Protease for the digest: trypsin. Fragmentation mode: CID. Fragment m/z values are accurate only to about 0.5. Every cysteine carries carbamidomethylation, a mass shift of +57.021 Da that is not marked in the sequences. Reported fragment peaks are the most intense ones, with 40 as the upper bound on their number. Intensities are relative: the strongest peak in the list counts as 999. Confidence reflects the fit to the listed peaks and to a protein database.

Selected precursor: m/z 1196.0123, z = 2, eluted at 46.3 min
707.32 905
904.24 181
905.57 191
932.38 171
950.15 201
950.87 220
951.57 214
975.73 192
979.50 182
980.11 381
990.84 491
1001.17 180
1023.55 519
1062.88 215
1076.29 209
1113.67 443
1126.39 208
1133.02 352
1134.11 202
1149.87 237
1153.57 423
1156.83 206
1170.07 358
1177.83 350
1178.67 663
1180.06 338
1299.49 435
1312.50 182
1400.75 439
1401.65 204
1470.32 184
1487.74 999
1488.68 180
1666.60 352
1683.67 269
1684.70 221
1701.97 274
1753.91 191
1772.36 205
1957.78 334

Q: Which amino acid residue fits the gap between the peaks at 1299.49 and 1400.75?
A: For a gap of 101.26, the match is threonine (T), with residue mass 101.05.

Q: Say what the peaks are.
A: 1487.74: y13, 707.32: y6, 1023.55: y18++, 1113.67: y9, 1400.75: y12, 1299.49: y11, 980.11: y17++, 1701.97: y15, 1149.87: b11, 1401.65: y12 M+1, 1753.91: b16-H2O, 904.24: b8, 1488.68: y13 M+1

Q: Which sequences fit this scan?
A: {"MVDSPCTLSTGEYGWSANMER": "99%"}

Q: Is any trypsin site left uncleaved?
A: Missed cleavages: none.